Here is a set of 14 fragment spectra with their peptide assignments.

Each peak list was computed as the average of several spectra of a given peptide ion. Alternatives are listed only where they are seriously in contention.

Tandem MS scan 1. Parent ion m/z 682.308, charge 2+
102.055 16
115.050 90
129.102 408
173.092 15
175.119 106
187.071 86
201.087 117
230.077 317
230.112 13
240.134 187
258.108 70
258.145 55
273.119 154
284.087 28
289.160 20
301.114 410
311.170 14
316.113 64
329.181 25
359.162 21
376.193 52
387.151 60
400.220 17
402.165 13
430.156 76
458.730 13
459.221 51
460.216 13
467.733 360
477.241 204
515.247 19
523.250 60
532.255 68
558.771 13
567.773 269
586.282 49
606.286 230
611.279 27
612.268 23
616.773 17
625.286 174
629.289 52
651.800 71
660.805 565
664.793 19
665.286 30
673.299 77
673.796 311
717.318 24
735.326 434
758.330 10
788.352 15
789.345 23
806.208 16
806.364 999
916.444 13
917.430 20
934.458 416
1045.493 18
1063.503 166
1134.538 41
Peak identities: y7 = 806.364, y6 = 735.326, y8 = 934.458, b3 = 301.114, y8++ = 467.733, b2 = 230.077, precursor-NH3++ = 673.796, y10++ = 567.773, y5 = 606.286, y4 = 477.241, internal EK-H2O = 240.134, y11++ = 625.286, y9 = 1063.503, a3 = 273.119, internal AE = 201.087, y1 = 175.119, b1 = 115.050, internal DA = 187.071, precursor-H2O++ = 673.299, b4 = 430.156, y9++ = 532.255, internal DAE = 316.113, y9-H2O++ = 523.250, internal EK = 258.145, b6 = 629.289, y3 = 376.193, y10 = 1134.538, b6-H2O = 611.279, internal AEK = 329.181, y6-H2O = 717.318, b6-NH3 = 612.268, y8-NH3 = 917.430, y2 = 289.160, y9-H2O = 1045.493, y11-NH3++ = 616.773, internal AEKA = 400.220, imm E = 102.055, internal AE-CO = 173.092, y7-H2O = 788.352, internal AEK-H2O = 311.170, y10-H2O++ = 558.771, y4-NH3 = 460.216, a4 = 402.165, y8-H2O = 916.444, y8-H2O++ = 458.730, b7 = 758.330
Possible identities:
1) (carb)-ADAEKAEETSNR, 99%
Chemical formula: C52H86N18O25
Theoretical neutral mass: 1362.6012 Da
Source protein: Protein YdgH (ydgH, P76177)
Protein positions: 91-102
Taxon: Escherichia coli

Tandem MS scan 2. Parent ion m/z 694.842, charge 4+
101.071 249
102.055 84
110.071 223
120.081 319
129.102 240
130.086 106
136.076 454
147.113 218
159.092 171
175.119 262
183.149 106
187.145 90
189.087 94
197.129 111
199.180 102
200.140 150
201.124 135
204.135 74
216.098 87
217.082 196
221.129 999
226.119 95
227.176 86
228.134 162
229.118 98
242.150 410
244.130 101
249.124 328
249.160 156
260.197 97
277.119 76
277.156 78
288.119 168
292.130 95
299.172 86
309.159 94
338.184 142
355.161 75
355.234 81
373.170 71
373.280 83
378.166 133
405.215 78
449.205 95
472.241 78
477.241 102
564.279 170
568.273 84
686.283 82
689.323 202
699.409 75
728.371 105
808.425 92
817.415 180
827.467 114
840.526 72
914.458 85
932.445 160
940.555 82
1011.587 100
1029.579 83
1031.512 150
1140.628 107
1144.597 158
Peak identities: imm Y = 136.076, imm F = 120.081, imm Q = 101.071, y1-H2O = 129.102, imm H = 110.071, y1 = 147.113, internal TFE = 378.166, y6 = 827.467, y9 = 1140.628, y1-NH3 = 130.086, y8 = 1011.587, y2 = 260.197, internal TFEA = 449.205, y3++ = 187.145, internal GSA = 216.098, imm E = 102.055, internal IQYY = 568.273, y3 = 373.280, y7 = 940.555, internal IQY = 405.215, y5 = 699.409
Possible identities:
1) (succ)-YSDGSANNLTHKTFEAIQYYLLK, 90%
Chemical formula: C126H186N30O41
Theoretical neutral mass: 2775.3392 Da
Source protein: Ribonucleoside-diphosphate reductase 1 subunit alpha (nrdA, P00452)
Protein positions: 531-553
Taxon: Escherichia coli

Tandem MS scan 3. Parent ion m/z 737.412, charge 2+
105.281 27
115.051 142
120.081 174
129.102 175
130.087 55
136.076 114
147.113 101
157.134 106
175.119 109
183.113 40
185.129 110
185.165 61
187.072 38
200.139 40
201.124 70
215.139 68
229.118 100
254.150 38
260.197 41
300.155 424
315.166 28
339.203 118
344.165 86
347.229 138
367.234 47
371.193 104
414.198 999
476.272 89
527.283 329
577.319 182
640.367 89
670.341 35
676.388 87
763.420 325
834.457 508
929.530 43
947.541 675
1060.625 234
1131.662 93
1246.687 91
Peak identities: b4 = 414.198, y9 = 947.541, y8 = 834.457, internal LDA = 300.155, b5 = 527.283, y7 = 763.420, y10 = 1060.625, y5 = 577.319, y1-H2O = 129.102, b1 = 115.051, y3 = 347.229, internal AI = 185.129, internal AI-CO = 157.134, y1 = 147.113, internal LD = 229.118, y11 = 1131.662, y12 = 1246.687, y4 = 476.272, b6 = 640.367, y6 = 676.388, internal VT = 201.124, y1-NH3 = 130.087, y9-H2O = 929.530, y2 = 260.197, a2 = 200.139, internal VT-H2O = 183.113, internal DA = 187.072, a3 = 315.166
Possible identities:
1) (carb)-ALDAIIASVTESLK, 99%
Chemical formula: C64H112N16O23
Theoretical neutral mass: 1472.8086 Da
Source protein: DNA-binding protein HU-beta (hupB, P0ACF4)
Protein positions: 24-37
Taxon: Escherichia coli

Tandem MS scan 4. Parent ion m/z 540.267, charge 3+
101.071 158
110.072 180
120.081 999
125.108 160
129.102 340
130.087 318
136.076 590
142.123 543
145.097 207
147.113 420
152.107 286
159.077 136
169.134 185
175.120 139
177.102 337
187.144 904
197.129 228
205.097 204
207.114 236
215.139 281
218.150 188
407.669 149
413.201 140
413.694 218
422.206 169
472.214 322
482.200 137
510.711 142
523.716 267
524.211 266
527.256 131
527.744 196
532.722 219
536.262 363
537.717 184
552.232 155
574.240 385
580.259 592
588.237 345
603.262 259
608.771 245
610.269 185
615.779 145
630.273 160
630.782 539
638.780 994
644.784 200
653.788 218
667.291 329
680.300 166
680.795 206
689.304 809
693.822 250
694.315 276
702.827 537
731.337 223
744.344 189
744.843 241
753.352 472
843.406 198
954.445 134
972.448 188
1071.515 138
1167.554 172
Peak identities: imm F = 120.081, a2 = 187.144, y12++ = 702.827, y13++ = 753.352, y1 = 147.113, y9++ = 536.262, y1-H2O = 129.102, y1-NH3 = 130.087, b2 = 215.139, y12-NH3++ = 694.315, y12-H2O++ = 693.822, y13-NH3++ = 744.843, b2-H2O = 197.129, y9-NH3++ = 527.744, y13-H2O++ = 744.344, y2 = 218.150, y8 = 972.448, imm Q = 101.071, y9 = 1071.515, y8-H2O = 954.445, y9-H2O++ = 527.256
Possible identities:
1) LTGFEVEFAQQLAK + a potassium ion in place of a proton (+37.956 Da) (site open), 90%
Source protein: L-cystine-binding protein TcyJ (tcyJ, P0AEM9)
Protein positions: 63-76
Taxon: Escherichia coli

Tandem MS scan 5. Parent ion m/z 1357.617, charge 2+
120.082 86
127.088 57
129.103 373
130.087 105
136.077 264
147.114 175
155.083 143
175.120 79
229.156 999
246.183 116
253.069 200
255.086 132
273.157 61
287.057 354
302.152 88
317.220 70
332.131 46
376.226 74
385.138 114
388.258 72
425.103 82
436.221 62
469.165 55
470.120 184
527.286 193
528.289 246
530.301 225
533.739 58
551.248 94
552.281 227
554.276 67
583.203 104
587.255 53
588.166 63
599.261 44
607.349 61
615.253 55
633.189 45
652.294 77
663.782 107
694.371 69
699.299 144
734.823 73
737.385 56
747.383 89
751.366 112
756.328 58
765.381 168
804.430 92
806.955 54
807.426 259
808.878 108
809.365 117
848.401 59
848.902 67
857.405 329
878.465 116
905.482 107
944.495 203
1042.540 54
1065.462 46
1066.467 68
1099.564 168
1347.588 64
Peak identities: y2-NH3 = 229.156, y1-H2O = 129.103, imm Y = 136.077, y1 = 147.114, y11 = 1099.564, y2 = 246.183, y9 = 905.482, y1-NH3 = 130.087, y8 = 804.430, y4 = 388.258, y3 = 317.220, b9-NH3 = 1066.467, y10 = 1042.540, internal MEA = 332.131
Possible identities:
1) YDTIICNYPNGDM(ox)VGHTGVMEAAVK, 90%
Chemical formula: C116H180N30O39S3
Theoretical neutral mass: 2713.2186 Da
Source protein: 2,3-bisphosphoglycerate-independent phosphoglycerate mutase (gpmI, P37689)
Protein positions: 392-416
Taxon: Escherichia coli

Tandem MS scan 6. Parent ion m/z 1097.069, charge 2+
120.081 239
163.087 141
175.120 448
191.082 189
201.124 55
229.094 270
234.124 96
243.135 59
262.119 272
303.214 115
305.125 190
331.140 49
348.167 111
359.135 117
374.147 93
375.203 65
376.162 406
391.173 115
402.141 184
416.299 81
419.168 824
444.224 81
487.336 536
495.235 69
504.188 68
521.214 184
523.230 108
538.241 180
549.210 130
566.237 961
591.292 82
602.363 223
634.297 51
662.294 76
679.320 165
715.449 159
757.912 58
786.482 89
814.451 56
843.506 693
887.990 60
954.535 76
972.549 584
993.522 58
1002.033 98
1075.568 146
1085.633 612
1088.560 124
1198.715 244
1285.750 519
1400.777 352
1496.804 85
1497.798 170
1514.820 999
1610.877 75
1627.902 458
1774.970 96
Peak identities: y14 = 1514.820, b4 = 566.237, b3 = 419.168, y8 = 843.506, y10 = 1085.633, y9 = 972.549, y4 = 487.336, y12 = 1285.750, y15 = 1627.902, y1 = 175.120, internal NNF = 376.162, y13 = 1400.777, internal NF = 262.119, internal NN = 229.094, y11 = 1198.715, imm F = 120.081, y5 = 602.363, b2 = 305.125, b1 = 191.082, b3-NH3 = 402.141, a4 = 538.241, y14-NH3 = 1497.798, b5 = 679.320, y6 = 715.449, a1 = 163.087, b4-NH3 = 549.210, precursor-NH3++ = 1088.560, y2 = 303.214, a3 = 391.173, y18++ = 1002.033, internal NF-CO = 234.124, y16 = 1774.970, y7 = 786.482, y14-H2O = 1496.804, y3 = 416.299, y9-H2O = 954.535, b5-NH3 = 662.294, y15-NH3 = 1610.877, internal NFI = 375.203, y16++ = 887.990, internal LE = 243.135, y14++ = 757.912, y18-NH3++ = 993.522, y15++ = 814.451, internal SL = 201.124
Possible identities:
1) (carb)-FNNFINDSLLEGAIDALKR, 99%
Chemical formula: C97H153N27O31
Theoretical neutral mass: 2192.1226 Da
Source protein: 6,7-dimethyl-8-ribityllumazine synthase (ribE, P61714)
Protein positions: 22-40
Taxon: Escherichia coli

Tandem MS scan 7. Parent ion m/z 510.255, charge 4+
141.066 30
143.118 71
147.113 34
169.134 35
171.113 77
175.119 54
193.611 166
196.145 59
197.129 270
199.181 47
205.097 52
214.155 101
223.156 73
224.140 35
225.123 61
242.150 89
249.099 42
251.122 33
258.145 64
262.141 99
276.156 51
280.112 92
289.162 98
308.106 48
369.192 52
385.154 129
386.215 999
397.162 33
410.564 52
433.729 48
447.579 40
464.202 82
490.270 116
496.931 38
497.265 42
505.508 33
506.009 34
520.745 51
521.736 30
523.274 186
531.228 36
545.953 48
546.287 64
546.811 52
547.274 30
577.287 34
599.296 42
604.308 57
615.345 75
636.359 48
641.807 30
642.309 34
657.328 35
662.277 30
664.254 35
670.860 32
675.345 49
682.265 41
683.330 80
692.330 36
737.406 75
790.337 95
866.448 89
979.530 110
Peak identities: y4 = 386.215, y5 = 523.274, y4++ = 193.611, b3-NH3 = 385.154, y9++ = 490.270, y9 = 979.530, a2 = 214.155, y5++ = 262.141, y3 = 289.162, b2 = 242.150, y8 = 866.448, y7 = 737.406, y11++ = 615.345, y14+++ = 546.287, b2-NH3 = 225.123, y1 = 175.119, y10++ = 546.811, y11+++ = 410.564, y8++ = 433.729, y6 = 636.359, y13+++ 13C = 497.265, y13+++ = 496.931, b5-NH3 = 664.254, b2-H2O = 224.140, internal MQH = 397.162, y12-NH3++ = 670.860
Possible identities:
1) QLC(cam)F(deam)MQHIIETLHPGGR, 99%
Chemical formula: C89H140N26O25S2
Theoretical neutral mass: 2036.9924 Da
Source protein: Type I restriction enzyme EcoKI methylase subunit (hsdM, P08957)
Protein positions: 289-305
Taxon: Escherichia coli

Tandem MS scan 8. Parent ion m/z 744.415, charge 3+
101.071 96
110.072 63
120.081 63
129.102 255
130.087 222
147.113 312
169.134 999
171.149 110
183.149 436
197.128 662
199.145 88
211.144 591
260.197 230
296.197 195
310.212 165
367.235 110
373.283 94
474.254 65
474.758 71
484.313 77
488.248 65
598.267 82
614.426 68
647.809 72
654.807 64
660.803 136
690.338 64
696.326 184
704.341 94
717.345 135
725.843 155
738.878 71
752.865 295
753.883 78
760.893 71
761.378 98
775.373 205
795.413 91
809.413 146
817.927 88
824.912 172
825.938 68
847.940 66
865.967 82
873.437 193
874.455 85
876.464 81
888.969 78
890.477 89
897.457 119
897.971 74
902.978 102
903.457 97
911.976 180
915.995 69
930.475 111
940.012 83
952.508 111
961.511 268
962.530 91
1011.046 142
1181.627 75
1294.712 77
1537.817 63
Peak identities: b2 = 211.144, a2 = 183.149, y1 = 147.113, y17++ = 961.511, y1-H2O = 129.102, y2 = 260.197, y1-NH3 = 130.087, internal PVV = 296.197, y16++ = 911.976, b3 = 310.212, y18++ = 1011.046, y17-H2O++ = 952.508, internal PVVA = 367.235, y16-H2O++ = 902.978, y16-NH3++ = 903.457, imm Q = 101.071, y3 = 373.283, y15++ = 876.464, y4-NH3 = 484.313, y11 = 1294.712, y10 = 1181.627, y8-NH3++ = 474.758, y13-NH3++ = 760.893, y14++ = 825.938, y5 = 614.426, y13 = 1537.817
Possible identities:
1) LPVVATLNELSEEALIQILK and a potassium ion in place of a proton (+37.956 Da), position not fixed by the fragments, 99%
Source protein: ATP-dependent Clp protease ATP-binding subunit ClpX (clpX, P0A6H1)
Protein positions: 308-327
Taxon: Escherichia coli

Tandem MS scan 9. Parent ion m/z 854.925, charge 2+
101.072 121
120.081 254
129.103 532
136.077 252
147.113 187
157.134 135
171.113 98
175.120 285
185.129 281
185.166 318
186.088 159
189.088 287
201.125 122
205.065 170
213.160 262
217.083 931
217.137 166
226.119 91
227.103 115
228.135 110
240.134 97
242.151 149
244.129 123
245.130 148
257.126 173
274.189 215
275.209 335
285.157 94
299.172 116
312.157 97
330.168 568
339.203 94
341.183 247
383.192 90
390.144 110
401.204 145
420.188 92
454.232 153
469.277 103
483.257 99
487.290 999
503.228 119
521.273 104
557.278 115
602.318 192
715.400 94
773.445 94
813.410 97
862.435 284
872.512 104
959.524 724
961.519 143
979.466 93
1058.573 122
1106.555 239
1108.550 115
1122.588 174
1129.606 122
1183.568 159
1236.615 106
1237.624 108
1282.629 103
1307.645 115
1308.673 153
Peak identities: y4 = 487.290, b2 = 217.083, y8 = 959.524, b3 = 330.168, y1-H2O = 129.103, y2 = 275.209, a2 = 189.088, internal LA = 185.129, imm F = 120.081, imm Y = 136.077, internal PDK = 341.183, y5 = 602.318, y1 = 147.113, y9 = 1122.588, internal PF-CO = 217.137, b5-H2O = 454.232, internal PF = 245.130, b4 = 401.204, internal LA-CO = 157.134, internal DK = 244.129, y10 = 1237.624, internal YPFI = 521.273, y4-H2O = 469.277, b3-H2O = 312.157, y6 = 715.400, b4-H2O = 383.192
Possible identities:
1) SELAAN(deam)YPFIDPDKK, 99%
Chemical formula: C78H117N17O26
Theoretical neutral mass: 1707.8356 Da
Source protein: UDP-N-acetylglucosamine 2-epimerase (wecB, P27828)
Protein positions: 192-206
Taxon: Escherichia coli

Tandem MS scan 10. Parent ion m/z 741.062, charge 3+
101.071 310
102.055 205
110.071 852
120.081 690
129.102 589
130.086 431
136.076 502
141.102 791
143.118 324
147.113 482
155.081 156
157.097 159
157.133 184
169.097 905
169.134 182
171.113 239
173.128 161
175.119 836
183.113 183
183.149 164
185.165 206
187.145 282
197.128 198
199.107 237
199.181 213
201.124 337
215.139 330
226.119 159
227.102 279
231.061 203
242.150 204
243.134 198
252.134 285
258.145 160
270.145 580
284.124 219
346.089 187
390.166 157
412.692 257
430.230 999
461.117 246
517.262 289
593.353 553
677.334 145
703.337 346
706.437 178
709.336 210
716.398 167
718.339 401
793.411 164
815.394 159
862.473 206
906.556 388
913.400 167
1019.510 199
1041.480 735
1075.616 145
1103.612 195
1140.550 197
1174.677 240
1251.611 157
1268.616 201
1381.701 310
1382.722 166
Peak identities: b2 = 169.097, a2 = 141.102, y9 = 1041.480, b3 = 270.145, imm Y = 136.076, imm Q = 101.071, y12 = 1381.701, b3-H2O = 252.134, internal PGE = 284.124, imm E = 102.055, a3 = 242.150, y11 = 1268.616, y10 = 1140.550, y12 13C = 1382.722, y7 = 815.394, internal PEY = 390.166
Possible identities:
1) PATLSTGLVIQVPEYLSPGEK + a sodium ion in place of a proton (+21.982 Da) (site open), 90%
Source protein: Elongation factor P-like protein (yeiP, P0A6N8)
Protein positions: 155-175
Taxon: Escherichia coli

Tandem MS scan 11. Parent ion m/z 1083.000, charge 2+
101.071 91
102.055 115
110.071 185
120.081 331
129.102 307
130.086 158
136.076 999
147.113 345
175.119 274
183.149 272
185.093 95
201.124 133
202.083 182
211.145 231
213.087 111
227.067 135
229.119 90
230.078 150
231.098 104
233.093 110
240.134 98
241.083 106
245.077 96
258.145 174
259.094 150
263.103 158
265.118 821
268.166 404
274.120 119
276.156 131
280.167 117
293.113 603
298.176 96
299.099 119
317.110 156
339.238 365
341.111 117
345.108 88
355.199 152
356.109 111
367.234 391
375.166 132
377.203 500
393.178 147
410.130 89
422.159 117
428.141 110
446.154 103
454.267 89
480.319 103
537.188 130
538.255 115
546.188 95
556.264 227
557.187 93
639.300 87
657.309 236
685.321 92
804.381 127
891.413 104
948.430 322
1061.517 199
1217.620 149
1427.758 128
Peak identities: imm Y = 136.076, a2 = 265.118, b2 = 293.113, y3 = 377.203, internal PLG = 268.166, internal PLGV = 367.234, y1 = 147.113, imm F = 120.081, y1-H2O = 129.102, internal PL-CO = 183.149, y5 = 657.309, internal PL = 211.145, y4 = 556.264, y9 = 1061.517, internal NS = 202.083, y2-H2O = 258.145, y1-NH3 = 130.086, internal DNS = 317.110, internal SPLG = 355.199, internal DN = 230.078, internal EE = 259.094, y11 = 1217.620, internal GSFT = 393.178, internal ED-H2O = 227.067, y2 = 276.156, b4 = 537.188, y13 = 1427.758, y6 = 804.381, internal DNS-H2O = 299.099, internal SPL-H2O = 280.167, b3 = 422.159, imm E = 102.055, y4-H2O = 538.255, internal TE-H2O = 213.087, internal EE-H2O = 241.083, internal TE = 231.098, y7 = 891.413, internal EDNS = 446.154, internal PLGVI = 480.319, internal SPL = 298.176, internal ED = 245.077, internal SP = 185.093, y5-H2O = 639.300
Possible identities:
1) YEEDNSPLGVIGSFTY(ox)TEK, 99%
Chemical formula: C96H141N21O36
Theoretical neutral mass: 2163.9848 Da
Source protein: Outer membrane protein X (ompX, P0A917)
Protein positions: 53-71
Taxon: Escherichia coli

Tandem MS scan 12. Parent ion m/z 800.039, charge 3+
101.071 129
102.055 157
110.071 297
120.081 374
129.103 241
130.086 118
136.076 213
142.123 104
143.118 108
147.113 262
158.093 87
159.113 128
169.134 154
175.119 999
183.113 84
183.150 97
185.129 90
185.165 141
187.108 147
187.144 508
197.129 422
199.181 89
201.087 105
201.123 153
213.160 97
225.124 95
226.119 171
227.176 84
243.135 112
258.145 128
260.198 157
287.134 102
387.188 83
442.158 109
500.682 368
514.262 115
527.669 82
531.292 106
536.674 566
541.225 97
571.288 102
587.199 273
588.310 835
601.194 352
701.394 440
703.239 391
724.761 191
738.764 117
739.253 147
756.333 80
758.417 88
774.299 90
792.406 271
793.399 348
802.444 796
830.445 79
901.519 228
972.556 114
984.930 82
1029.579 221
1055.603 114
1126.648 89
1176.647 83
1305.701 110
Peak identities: y1 = 175.119, y5 = 588.310, y7 = 802.444, y6 = 701.394, imm F = 120.081, y8 = 901.519, y10 = 1029.579, imm E = 102.055, y4-NH3 = 514.262, y9 = 972.556, y12 = 1305.701, y4 = 531.292, y2-NH3 = 287.134, y5-NH3 = 571.288, y1-NH3 = 158.093, y11 = 1176.647
Possible identities:
1) LC(cam)EGSCTLNDEFGAVTIGNIER, 90%
Chemical formula: C99H160N28O37S2
Theoretical neutral mass: 2397.0941 Da
Source protein: Glutamate synthase [NADPH] small chain (gltD, P09832)
Protein positions: 103-124
Taxon: Escherichia coli

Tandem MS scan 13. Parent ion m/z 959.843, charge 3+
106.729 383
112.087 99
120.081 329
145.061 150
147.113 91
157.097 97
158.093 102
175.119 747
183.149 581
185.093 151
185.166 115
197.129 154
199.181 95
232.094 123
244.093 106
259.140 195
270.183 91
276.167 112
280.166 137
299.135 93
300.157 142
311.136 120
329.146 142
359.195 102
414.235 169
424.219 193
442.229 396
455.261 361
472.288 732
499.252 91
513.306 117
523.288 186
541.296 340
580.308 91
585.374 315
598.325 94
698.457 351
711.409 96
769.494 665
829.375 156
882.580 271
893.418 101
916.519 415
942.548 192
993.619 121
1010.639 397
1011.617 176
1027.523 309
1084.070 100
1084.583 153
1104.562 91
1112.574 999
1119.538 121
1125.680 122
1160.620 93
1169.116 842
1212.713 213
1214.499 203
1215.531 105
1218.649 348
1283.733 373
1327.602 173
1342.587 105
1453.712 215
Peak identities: y21++ = 1112.574, y22++ = 1169.116, y1 = 175.119, y4 = 472.288, y7 = 769.494, y9 = 1010.639, b5 = 442.229, y12 = 1283.733, y4-NH3 = 455.261, y6 = 698.457, y23++ = 1218.649, b6 = 541.296, imm F = 120.081, y5 = 585.374, y19++ = 1027.523, y8 = 882.580, y11 = 1212.713, y2-NH3 = 259.140, b5-H2O = 424.219, b6-H2O = 523.288, a5 = 414.235, internal PV = 197.129, y20++ 13C = 1084.583, internal SP = 185.093, b2 = 145.061, b4 = 329.146, b3 = 232.094, y9-NH3 = 993.619, b4-H2O = 311.136, a6 = 513.306, y2 = 276.167, internal DQ = 244.093, y1-NH3 = 158.093, y20++ = 1084.070, imm R-NH3 = 112.087, internal SP-CO = 157.097, b8 = 711.409, y22-NH3++ = 1160.620, internal VIG = 270.183
Possible identities:
1) SGSPLVIGLGMGENFIASDQLALLPVTR, carrying a sodium ion in place of a proton (+21.982 Da) at an undetermined site, 99%
Source protein: Glutamine--fructose-6-phosphate aminotransferase [isomerizing] (glmS, P17169)
Protein positions: 175-202
Taxon: Escherichia coli

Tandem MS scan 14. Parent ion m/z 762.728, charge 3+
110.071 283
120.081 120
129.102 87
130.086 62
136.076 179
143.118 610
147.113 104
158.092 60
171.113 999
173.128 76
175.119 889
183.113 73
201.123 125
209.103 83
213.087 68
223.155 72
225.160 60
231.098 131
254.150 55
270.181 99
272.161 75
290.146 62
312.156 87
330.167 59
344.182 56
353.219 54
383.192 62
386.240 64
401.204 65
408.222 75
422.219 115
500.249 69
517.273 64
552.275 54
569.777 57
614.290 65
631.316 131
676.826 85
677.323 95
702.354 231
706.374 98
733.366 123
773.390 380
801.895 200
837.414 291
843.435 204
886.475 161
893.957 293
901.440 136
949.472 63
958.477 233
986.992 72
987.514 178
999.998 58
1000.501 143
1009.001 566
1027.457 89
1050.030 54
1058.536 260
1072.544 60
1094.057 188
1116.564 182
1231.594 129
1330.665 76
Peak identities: b2 = 171.113, y1 = 175.119, a2 = 143.118, y18++ = 1009.001, y7 = 773.390, imm H = 110.071, y19++ = 1058.536, y17++ = 958.477, y6 = 702.354, b8 = 843.435, y20++ = 1094.057, y10 = 1116.564, y9 = 987.514, y8 = 886.475, internal ET = 231.098, y5 = 631.316, y11 = 1231.594, internal VT = 201.123, b8++ = 422.219, b3 = 270.181, b7 = 706.374, internal AH = 209.103, y12 = 1330.665, internal VT-CO = 173.128, internal AVT = 272.161, internal VT-H2O = 183.113, y4-NH3 = 500.249, internal ET-H2O = 213.087, y5-NH3 = 614.290, y4 = 517.273, y17-H2O++ = 949.472, y2 = 290.146, y1-NH3 = 158.092, y18-H2O++ = 999.998, internal ETL = 344.182, internal AVT-H2O = 254.150, y19-NH3++ = 1050.030, b4-H2O = 353.219
Possible identities:
1) VAVTELAHIVDETLAANNLDR plus a sodium ion in place of a proton (+21.982 Da), site not determined, 99%
Source protein: Beta-ketoacyl-[acyl-carrier-protein] synthase III (fabH, P0A6R0)
Protein positions: 215-235
Taxon: Escherichia coli

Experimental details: The sample was obtained from Escherichia coli. The fragments were produced by HCD.